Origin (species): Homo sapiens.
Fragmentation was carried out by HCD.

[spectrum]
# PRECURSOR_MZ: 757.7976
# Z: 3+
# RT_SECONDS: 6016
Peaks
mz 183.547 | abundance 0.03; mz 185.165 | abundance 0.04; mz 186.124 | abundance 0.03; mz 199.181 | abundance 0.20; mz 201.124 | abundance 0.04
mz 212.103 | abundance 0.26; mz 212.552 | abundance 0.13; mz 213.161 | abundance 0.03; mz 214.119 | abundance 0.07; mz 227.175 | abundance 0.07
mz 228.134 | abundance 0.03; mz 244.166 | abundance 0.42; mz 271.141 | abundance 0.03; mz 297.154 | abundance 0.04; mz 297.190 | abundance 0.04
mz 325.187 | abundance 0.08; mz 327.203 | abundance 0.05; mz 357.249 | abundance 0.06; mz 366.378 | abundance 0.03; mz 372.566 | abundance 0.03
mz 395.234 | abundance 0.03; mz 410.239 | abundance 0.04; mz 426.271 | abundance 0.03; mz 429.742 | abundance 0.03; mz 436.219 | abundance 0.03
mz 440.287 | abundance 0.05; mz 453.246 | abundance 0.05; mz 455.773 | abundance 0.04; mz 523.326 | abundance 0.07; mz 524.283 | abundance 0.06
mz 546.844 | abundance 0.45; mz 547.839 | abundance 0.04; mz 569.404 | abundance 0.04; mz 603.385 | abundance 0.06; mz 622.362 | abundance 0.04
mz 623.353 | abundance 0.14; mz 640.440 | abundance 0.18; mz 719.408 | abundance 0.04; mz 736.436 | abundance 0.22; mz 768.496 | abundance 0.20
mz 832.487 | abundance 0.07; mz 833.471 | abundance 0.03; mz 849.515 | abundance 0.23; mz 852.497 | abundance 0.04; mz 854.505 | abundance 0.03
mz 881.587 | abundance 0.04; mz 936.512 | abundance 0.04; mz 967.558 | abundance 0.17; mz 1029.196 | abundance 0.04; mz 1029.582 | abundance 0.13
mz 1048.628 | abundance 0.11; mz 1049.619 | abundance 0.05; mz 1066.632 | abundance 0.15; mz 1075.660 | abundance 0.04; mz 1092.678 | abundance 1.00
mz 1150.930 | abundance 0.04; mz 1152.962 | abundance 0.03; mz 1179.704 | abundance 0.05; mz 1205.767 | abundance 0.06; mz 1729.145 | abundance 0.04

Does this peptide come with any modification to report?
No, there is none to report.

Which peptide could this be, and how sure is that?
LLGGVTIAQGGVLPNIQAVLLPK
Reliability: highly likely
Not ruled out: nothing close

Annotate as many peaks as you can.
185.165 = internal VL-CO; 199.181 = a2; 201.124 = internal VT; 212.103 = internal PN; 213.161 = internal VL; 214.119 = internal GGV; 227.175 = b2; 228.134 = internal NI; 244.166 = y2; 325.187 = internal LPN; 327.203 = internal LGGV; 357.249 = y3; 440.287 = b5; 453.246 = internal PNIQ; 523.326 = b6-H2O; 524.283 = internal PNIQA; 546.844 = y10++; 569.404 = y5; 603.385 = y11++; 623.353 = internal PNIQAV; 640.440 = y6; 768.496 = y7; 881.587 = y8; 967.558 = b11; 1048.628 = b12-H2O; 1066.632 = b12; 1075.660 = y10-NH3; 1092.678 = y10; 1179.704 = b13; 1205.767 = y11

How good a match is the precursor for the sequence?
Since the calculated m/z is 757.7981, the error works out to -0.7 ppm.

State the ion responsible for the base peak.
It is y10 at m/z 1092.678: the last 10 residues (PNIQAVLLPK), charge 1+.